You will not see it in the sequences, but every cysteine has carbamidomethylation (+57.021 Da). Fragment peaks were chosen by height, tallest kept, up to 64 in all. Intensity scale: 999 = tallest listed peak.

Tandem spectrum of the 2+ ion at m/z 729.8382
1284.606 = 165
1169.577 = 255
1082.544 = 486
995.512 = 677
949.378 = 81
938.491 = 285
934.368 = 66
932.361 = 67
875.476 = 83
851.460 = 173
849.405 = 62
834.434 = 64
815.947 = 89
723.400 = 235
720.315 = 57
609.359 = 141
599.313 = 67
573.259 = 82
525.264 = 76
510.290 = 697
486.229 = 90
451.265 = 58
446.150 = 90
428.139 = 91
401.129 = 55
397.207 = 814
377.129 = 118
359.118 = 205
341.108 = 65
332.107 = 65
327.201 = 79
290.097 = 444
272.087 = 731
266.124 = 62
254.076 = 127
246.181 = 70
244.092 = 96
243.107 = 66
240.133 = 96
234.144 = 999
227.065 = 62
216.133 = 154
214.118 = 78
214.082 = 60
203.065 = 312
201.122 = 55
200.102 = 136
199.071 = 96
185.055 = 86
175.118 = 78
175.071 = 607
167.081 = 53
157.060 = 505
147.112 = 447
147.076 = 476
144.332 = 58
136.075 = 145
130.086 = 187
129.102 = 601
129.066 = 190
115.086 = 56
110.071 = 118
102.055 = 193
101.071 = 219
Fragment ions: y1 +K = 147.112, y2 +S = 234.144, y3 +Y = 397.207, y4 +L = 510.290, y5 +V = 609.359, y6 +N = 723.400, y7 +Q = 851.460, y8 +S = 938.491, y9 +G = 995.512, y10 +S = 1082.544, y11 +S = 1169.577, y12 +D = 1284.606, b2 +SS = 175.071, b3 +D = 290.097, b4 +S = 377.129, b10 = 949.378, y1-H2O = 129.102, y1-NH3 = 130.086, y2-H2O = 216.133, y7-NH3 = 834.434, b2-H2O = 157.060, b3-H2O = 272.087, b4-H2O = 359.118, b5-H2O = 446.150, b10-NH3 = 932.361, a2 = 147.076, int(SD-H2O) = 185.055, int(SD) = 203.065, int(NV) = 214.118, int(QN) = 243.107, int(NVL) = 327.201, Imm-Q = 101.071, Imm-Y = 136.075
Best hit: SSDSSGSQNVLYSK
Assignment confidence: confident
PTMs: none
Formula: C59H95N17O26
Precursor mass error: -1.1 ppm
Matched intensity: 80%
Cleavages seen: 12 of 13
Protein match: Desmoglein-2-like (LOC115592030, A0A671UXE2)
Position in protein: 1085-1098
Organism: Sparus aurata
Residues whose order the peaks leave open: none

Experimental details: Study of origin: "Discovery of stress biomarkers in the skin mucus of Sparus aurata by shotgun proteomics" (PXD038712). This one is from Sparus aurata. Experimental condition: material: skin mucus; treatment: hypoxia. The proteins were cleaved with trypsin. The experiment used Q Exactive as its mass spectrometer.